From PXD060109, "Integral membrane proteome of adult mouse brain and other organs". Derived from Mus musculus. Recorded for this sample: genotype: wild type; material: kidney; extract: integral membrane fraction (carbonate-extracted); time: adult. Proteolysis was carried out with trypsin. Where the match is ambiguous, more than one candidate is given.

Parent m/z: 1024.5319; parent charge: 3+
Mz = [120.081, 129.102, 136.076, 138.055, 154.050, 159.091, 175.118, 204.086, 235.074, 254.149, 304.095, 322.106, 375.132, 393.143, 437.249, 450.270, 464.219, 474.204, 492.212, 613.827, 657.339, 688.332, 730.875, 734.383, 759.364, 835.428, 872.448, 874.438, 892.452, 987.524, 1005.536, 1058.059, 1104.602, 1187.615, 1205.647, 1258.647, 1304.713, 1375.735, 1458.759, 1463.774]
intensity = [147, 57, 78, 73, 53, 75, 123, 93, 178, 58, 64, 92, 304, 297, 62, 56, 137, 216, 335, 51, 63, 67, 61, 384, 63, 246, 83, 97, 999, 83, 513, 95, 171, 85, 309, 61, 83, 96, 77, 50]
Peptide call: SM[+15.9949]SAVPVALSLTASFMSAVTVLGTPAEVYR
Reliability: confident
Alternative assignments: none
Matched intensity: 82%
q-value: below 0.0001
Measured neutral mass: 3070.574 Da
Order taken from the database: S1-M2, P6-V7, S10-A18, P25-E27, V28-Y29
Peak assignments: 120.081 = immonium F; 136.076 = immonium Y; 175.118 = y1; 235.074 = b2; 304.095 = b3-18; 322.106 = b3; 375.132 = b4-18; 393.143 = b4; 437.249 = y3; 464.219 = a5; 474.204 = b5-18; 492.212 = b5; 688.332 = b7; 734.383 = y6; 759.364 = b8; 835.428 = y7; 872.448 = b9; 874.438 = y8-18; 892.452 = y8; 987.524 = y9-18; 1005.536 = y9; 1104.602 = y10; 1205.647 = y11; 1304.713 = y12